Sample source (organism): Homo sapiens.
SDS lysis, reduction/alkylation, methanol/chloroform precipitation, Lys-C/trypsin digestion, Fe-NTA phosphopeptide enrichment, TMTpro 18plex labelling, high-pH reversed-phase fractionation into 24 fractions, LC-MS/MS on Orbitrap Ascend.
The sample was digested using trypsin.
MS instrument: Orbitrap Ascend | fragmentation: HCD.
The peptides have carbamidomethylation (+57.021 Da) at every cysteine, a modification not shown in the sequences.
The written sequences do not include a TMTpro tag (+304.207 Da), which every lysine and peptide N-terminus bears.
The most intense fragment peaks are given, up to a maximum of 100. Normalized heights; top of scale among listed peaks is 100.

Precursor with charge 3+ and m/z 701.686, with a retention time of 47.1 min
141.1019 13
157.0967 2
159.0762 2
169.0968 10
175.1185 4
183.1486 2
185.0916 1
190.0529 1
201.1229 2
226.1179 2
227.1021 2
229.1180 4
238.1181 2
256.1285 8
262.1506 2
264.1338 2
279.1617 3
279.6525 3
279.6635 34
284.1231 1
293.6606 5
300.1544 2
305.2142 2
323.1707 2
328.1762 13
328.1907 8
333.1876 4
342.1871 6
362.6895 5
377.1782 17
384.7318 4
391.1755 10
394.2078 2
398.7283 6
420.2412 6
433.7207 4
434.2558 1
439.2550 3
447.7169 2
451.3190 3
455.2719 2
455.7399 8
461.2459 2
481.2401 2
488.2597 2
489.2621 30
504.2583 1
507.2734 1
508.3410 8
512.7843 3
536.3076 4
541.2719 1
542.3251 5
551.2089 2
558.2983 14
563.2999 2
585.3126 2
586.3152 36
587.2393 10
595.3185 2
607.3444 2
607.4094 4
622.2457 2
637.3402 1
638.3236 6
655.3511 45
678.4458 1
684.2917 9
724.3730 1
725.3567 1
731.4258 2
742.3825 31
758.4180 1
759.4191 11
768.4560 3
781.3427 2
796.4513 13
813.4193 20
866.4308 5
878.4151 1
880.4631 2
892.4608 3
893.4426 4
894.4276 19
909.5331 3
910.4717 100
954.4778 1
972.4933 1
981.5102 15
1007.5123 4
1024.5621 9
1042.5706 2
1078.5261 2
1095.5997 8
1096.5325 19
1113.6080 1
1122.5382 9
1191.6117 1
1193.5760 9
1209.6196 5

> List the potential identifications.
DS[Phospho]PPLLDAPASPPQASR [very high]

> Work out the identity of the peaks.
y(9) = 910.4717, y(6) = 655.3511, b(3)-H3PO4 = 586.3152, y(7) = 742.3825, b(2)-H3PO4 = 489.2621, y(8) = 813.4193, b(5) = 894.4276, y(11) = 1096.5325, y(10) = 981.5102, y(5) = 558.2983, internal AP-CO = 141.1019, y(6)^2 = 328.1762, b(5)-H3PO4 = 796.4513, internal AP = 169.0968, b(2) = 587.2393, b(7) = 1122.5382, b(7)-H3PO4 = 1024.5621, b(8) = 1193.5760, b(3) = 684.2917, b(8)-H3PO4 = 1095.5997, internal PAS = 256.1285, y(9)^2 = 455.7399, y(6)-NH3 = 638.3236, b(1) = 420.2412, y(12) = 1209.6196, a(5) = 866.4308, y(7)-H2O^2 = 362.6895, internal LD = 229.1180, y(1) = 175.1185, y(9)-NH3 = 893.4426, b(6) = 1007.5123, internal PPLLD = 536.3076, y(3) = 333.1876, b(6)-H3PO4 = 909.5331, y(5)^2 = 279.6525, internal PLLD = 439.2550, y(9)-H2O = 892.4608, internal SP-CO = 157.0967, y(2) = 262.1506, intact tag = 305.2142, internal LDA = 300.1544, y(4) = 461.2459, internal PAS-H2O = 238.1181, b(4) = 781.3427, internal PPQ = 323.1707, internal PPLLDA = 607.3444, internal PPQAS = 481.2401, internal PPQA = 394.2078, y(11)-H2O = 1078.5261, internal AS = 159.0762, internal LD-CO = 201.1229, internal PQ = 226.1179, y(7)-H2O = 724.3730, y(7)-NH3 = 725.3567, y(5)-NH3 = 541.2719, y(12)-H2O = 1191.6117, internal DAP = 284.1231, y(6)-H2O = 637.3402, internal SP = 185.0916

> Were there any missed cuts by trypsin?
Zero missed sites.